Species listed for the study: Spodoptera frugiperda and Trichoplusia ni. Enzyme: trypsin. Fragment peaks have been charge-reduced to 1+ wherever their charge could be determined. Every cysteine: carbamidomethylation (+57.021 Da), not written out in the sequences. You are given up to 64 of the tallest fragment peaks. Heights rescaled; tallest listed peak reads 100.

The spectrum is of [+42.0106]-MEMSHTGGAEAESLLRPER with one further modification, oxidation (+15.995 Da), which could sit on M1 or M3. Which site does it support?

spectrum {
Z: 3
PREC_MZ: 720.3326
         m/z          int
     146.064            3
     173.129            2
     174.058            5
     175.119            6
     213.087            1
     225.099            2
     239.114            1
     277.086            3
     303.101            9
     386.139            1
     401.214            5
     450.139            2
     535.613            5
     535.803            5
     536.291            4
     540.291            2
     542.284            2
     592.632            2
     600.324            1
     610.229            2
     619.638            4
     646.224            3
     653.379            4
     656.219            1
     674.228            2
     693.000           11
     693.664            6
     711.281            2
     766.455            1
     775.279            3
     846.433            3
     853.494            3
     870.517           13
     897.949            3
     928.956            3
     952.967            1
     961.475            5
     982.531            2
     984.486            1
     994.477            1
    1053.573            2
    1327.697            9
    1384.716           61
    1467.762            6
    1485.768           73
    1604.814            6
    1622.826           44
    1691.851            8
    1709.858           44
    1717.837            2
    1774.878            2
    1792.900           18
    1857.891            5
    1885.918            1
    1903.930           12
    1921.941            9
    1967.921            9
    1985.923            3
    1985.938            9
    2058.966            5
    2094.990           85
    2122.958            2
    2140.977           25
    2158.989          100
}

The modified site is M3, giving [+42.0106]-MEM[+15.9949]SHTGGAEAESLLRPER. The ion evidence from b1 at 174.058, b2 at 303.101 and y18 at 1985.938 matches a modified M3 and not a modification on M1.

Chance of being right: 99%
Fragment ions: a1 at 146.064 | b1 at 174.058 | y1 at 175.119 | internal-SH at 225.099 | internal-HT at 239.114 | internal-EM[+15.9949] at 277.086 | b2 at 303.101 | b3-64 at 386.139 | y3 at 401.214 | b3 at 450.139 | y9^2 at 535.803 | y4-17 at 540.291 | y10^2 at 600.324 | b5-64 at 610.229 | y17^3 at 619.638 | y5-17 at 653.379 | b5-18 at 656.219 | b5 at 674.228 | b6-64 at 711.281 | y6-17 at 766.455 | b6 at 775.279 | y16-18^2 at 846.433 | y7-17 at 853.494 | y7 at 870.517 | y17^2 at 928.956 | y8-17 at 982.531 | y9-17 at 1053.573 | y12 at 1327.697 | y13 at 1384.716 | y14-18 at 1467.762 | y14 at 1485.768 | y15-18 at 1604.814 | y15 at 1622.826 | y16-18 at 1691.851 | y16 at 1709.858 | y17-64 at 1792.900 | y18-64 at 1921.941 | y18-18 at 1967.921 | y18 at 1985.938 | p at 2158.989